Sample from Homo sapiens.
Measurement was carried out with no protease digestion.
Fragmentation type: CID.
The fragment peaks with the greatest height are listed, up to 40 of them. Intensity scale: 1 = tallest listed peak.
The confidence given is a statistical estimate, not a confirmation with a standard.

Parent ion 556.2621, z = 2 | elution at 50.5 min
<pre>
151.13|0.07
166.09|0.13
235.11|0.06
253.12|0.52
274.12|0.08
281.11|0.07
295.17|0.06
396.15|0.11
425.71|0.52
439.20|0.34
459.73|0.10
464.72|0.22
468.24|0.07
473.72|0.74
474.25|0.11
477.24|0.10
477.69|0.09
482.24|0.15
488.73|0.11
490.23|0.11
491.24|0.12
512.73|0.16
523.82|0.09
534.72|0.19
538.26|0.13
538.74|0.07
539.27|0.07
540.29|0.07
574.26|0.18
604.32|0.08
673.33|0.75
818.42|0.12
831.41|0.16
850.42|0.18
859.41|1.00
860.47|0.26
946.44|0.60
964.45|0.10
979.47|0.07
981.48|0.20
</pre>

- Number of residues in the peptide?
  9 residues.

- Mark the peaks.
  y1 +F	166.09
y2 +S	253.12
y3 +W	439.20
b5	574.26
b6 +V	673.33
b7 +W	859.41
b8 +S	946.44
b8²⁺	473.72
y2-H2O	235.11
b8-H2O²⁺	464.72
a7	831.41
int(WS)	274.12

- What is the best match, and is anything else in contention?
  #1 SRQSDVWSF (confidence 99%)